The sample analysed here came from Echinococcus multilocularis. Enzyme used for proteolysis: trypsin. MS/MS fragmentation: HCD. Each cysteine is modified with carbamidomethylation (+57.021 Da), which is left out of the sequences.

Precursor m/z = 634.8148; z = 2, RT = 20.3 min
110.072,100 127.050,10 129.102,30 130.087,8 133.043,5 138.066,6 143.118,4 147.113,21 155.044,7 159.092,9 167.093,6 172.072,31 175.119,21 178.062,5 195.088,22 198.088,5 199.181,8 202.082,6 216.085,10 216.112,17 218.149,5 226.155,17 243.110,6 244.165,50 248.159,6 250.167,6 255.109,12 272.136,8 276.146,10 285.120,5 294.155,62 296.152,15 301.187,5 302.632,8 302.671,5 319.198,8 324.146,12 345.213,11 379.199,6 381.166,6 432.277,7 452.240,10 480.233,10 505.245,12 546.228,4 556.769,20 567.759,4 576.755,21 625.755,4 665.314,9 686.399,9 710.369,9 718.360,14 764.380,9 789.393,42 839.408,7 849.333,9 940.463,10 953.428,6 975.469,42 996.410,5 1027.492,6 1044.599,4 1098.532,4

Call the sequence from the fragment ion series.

The precursor at m/z 634.8148 with charge 2+ has a neutral mass of 1267.615 Da.

Beginning at water plus a proton (19.018), read the y ions from the C-terminus:
y1 147.113: +128.095 = K
y2 244.165: +97.052 = P
y3 345.213: +101.048 = T
y4 505.245: +160.032 = C(+57.02)
y6 718.360: +213.115 = a gap that fits G + R, or N + V (order open)
y7 789.393: +71.033 = A
y8 975.469: +186.076 = W
What remains between the final y ion and the whole peptide (MH+)? 293.15 = a gap that fits H + R (order open)

In the b series, reading runs from the N-terminus and begins at a proton (1.007):
b? 294.155: +293.148 = a gap that fits H + R (order open)
b? 480.233: +186.078 = W
b? 665.314: +185.081 = a gap that fits A + N, or G + Q (order open)
b? 764.380: +99.066 = V

Across the two ladders, b 665.314 to the complement of y 718.360: 114.04 = N

The steps fix <gap 293.148>WANVCTPK, where a mass stands for residues that they leave open.

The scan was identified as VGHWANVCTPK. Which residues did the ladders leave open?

The gap of 293.148 is VGH, calculated 293.149.
Its calculated mass is 1267.613 Da, and the precursor gives 1267.615.

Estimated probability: 0.99
Fragment annotation:
m/z 147.113: y1
m/z 244.165: y2
m/z 345.213: y3
m/z 505.245: y4
m/z 718.360: y6
m/z 789.393: y7
m/z 975.469: y8
m/z 556.769: y9^2+
m/z 294.155: b3
m/z 480.233: b4
m/z 665.314: b6
m/z 764.380: b7
m/z 130.087: y1-NH3
m/z 226.155: y2-H2O
m/z 276.146: b3-H2O
m/z 129.102: a2
m/z 452.240: a4
m/z 167.093: int GH-CO
m/z 195.088: int GH
m/z 296.152: int HW-CO
m/z 324.146: int HW
m/z 381.166: int GHW
m/z 110.072: imm. H
m/z 133.043: imm. C(cam)
m/z 159.092: imm. W